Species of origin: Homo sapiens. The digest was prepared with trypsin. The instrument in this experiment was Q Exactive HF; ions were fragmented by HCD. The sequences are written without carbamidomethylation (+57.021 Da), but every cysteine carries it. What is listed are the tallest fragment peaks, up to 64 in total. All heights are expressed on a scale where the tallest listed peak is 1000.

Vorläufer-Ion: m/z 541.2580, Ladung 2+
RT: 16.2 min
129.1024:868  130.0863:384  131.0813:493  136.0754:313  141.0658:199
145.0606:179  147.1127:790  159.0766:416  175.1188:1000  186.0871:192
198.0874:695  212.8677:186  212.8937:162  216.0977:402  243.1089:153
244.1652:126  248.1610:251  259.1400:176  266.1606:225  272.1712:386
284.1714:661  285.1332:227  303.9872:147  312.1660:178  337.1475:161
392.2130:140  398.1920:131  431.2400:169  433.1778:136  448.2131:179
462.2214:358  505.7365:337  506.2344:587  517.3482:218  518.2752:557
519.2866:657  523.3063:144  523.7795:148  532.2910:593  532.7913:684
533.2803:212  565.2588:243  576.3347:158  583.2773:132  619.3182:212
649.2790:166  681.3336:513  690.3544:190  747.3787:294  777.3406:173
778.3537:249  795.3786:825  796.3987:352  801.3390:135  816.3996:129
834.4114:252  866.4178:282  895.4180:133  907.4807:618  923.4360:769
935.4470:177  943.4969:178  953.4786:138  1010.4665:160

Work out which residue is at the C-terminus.
Residue: lysine (K).

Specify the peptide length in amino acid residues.
Number of residues: 10.

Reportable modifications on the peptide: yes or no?
No.

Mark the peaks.
147.1127: y1 | 284.1714: y2 | 431.2400: y3 | 518.2752: y4 | 681.3336: y5 | 795.3786: y6 | 398.1920: y6 2+ | 866.4178: y7 | 923.4360: y8 | 462.2214: y8 2+ | 1010.4665: y9 | 505.7365: y9 2+ | 159.0766: b2 | 216.0977: b3 | 129.1024: y1-H2O | 130.0863: y1-NH3 | 266.1606: y2-H2O | 778.3537: y6-NH3 | 141.0658: b2-H2O | 198.0874: b3-H2O | 131.0813: a2 | 145.0606: internal-SG | 186.0871: internal-AN | 243.1089: internal-GAN | 285.1332: internal-FH | 136.0754: imm(Y)

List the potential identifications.
* ASGANYSFHK [confident]
Probable co-eluting peptide: RAYDIAGSTK [z=2] - 248.1610: y2 | 392.2130: y4 | 506.2344: b4 | 576.3347: y6 | 619.3182: b5 | 690.3544: b6 | 747.3787: b7 | 834.4114: b8